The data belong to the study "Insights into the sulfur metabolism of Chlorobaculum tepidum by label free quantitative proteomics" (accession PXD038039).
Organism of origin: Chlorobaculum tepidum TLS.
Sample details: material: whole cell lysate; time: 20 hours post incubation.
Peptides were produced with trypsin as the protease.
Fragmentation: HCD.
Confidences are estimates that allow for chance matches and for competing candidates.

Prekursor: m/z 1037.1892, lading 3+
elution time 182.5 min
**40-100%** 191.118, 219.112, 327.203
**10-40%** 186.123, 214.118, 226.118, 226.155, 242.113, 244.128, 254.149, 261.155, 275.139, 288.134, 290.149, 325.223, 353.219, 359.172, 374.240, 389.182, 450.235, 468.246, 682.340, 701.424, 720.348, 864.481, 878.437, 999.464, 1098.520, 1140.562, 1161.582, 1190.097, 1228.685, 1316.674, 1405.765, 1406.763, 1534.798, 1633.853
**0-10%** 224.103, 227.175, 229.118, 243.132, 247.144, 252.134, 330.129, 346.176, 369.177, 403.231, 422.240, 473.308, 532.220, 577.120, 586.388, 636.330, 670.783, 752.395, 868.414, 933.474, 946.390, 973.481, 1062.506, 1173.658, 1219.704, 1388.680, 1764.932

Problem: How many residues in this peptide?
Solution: 28 amino acid residues.

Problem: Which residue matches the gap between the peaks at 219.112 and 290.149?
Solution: The gap is 71.037, which matches alanine (A), residue mass 71.037.

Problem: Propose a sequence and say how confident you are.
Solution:
1. AFASTPGVVDVDWMVEADQKVYDLVINK - 0.99

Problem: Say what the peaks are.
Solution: b2 (219.112), a2 (191.118), internal VIN (327.203), internal PGV (254.149), internal PGVVD (468.246), y2 (261.155), b3 (290.149), y3 (374.240), internal PGVV (353.219), y13 (1534.798), y7 (864.481), y6 (701.424), y19^2 (1140.562), b4-H2O (359.172), y20^2 (1190.097), y2-NH3 (244.128), y23^2 (1316.674), y12 13C (1406.763), y12 (1405.765), y4 (473.308), internal DVD (330.129), y5 (586.388), internal VDWM (532.220), y15 (1764.932), y10 (1219.704), internal VE (229.118)